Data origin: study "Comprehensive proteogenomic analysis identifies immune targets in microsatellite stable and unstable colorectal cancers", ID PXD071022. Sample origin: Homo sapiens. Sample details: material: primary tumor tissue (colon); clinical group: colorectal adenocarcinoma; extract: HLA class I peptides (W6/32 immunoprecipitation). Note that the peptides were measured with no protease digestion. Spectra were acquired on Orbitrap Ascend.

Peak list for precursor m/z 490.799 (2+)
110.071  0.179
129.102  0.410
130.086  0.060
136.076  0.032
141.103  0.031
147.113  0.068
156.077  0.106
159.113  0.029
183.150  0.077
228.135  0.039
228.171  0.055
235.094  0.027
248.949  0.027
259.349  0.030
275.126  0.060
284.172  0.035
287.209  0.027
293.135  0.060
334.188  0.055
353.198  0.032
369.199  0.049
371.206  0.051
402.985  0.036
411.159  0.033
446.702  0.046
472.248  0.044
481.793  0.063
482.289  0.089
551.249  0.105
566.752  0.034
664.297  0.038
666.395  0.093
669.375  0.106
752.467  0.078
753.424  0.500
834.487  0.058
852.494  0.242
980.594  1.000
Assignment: KVSPVVSHK
ID confidence: 99%
PTMs: none | Monoisotopic mass: 979.5815 Da | Share of listed intensity explained: 72% | Cleavages seen: 6 of 8 | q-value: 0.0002 | Organism: Homo sapiens | Precursor neutral mass: 979.583 Da | Stretches of unproven order: P4-V6
Peak labels: 110.071 -> Imm-H; 129.102 -> y1-H2O; 130.086 -> y1-NH3; 147.113 -> y1; 228.171 -> b2; 284.172 -> y2; 287.209 -> a3; 353.198 -> y3-H2O; 371.206 -> y3; 481.793 -> p-H2O(2+); 482.289 -> p-NH3(2+); 666.395 -> y6; 753.424 -> y7; 834.487 -> b8; 852.494 -> y8; 980.594 -> p